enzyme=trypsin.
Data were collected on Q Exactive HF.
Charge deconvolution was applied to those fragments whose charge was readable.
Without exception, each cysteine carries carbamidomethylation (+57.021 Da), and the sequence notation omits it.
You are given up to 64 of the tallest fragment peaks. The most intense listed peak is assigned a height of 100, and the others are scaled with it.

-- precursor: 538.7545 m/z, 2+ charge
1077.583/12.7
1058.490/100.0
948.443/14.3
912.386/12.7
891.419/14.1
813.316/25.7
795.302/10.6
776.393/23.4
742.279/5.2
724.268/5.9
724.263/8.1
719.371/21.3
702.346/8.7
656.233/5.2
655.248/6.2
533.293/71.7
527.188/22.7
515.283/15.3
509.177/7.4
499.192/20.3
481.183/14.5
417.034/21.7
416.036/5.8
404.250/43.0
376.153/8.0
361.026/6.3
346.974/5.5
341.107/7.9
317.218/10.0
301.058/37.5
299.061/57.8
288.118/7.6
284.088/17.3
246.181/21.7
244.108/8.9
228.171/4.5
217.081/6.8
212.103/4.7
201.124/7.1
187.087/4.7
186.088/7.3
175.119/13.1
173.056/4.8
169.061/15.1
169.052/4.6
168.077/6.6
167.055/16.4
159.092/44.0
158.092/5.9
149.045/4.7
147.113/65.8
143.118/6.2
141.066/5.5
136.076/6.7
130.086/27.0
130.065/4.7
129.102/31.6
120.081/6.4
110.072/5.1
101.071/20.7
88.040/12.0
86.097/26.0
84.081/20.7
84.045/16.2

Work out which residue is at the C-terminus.
Lysine, symbol K.

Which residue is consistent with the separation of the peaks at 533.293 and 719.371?
The distance between the peaks is 186.078, which fits the residue mass of tryptophan (W), 186.079.

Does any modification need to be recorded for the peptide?
No, there is none to report.

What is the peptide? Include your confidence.
QGDGWESAVK - very high

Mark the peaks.
147.113: y1, 246.181: y2, 317.218: y3, 404.250: y4, 533.293: y5, 719.371: y6, 776.393: y7, 891.419: y8, 948.443: y9, 186.088: b2, 129.102: y1-H2O, 130.086: y1-NH3, 228.171: y2-H2O, 515.283: y5-H2O, 702.346: y6-NH3, 168.077: b2-H2O, 169.061: b2-NH3, 284.088: b3-NH3, 341.107: b4-NH3, 527.188: b5-NH3, 655.248: b6-H2O, 656.233: b6-NH3, 742.279: b7-H2O, 813.316: b8-H2O, 912.386: b9-H2O, 101.071: a1, 158.092: a2, 173.056: internal-GD, 217.081: internal-ES, 244.108: internal-GW, 288.118: internal-ESA, 84.045: E-H2O immonium, 84.081: K-NH3 immonium, 88.040: D immonium, 159.092: W immonium

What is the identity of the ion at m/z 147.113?
The ion y1 gives the peak at m/z 147.113; it corresponds to the last residue (K), charge 1+.

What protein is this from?
Putative succinate dehydrogenase/fumarate reductase (sdhD, A0A2K5AQ29), residues 89 to 98.

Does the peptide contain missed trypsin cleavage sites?
Count: 0.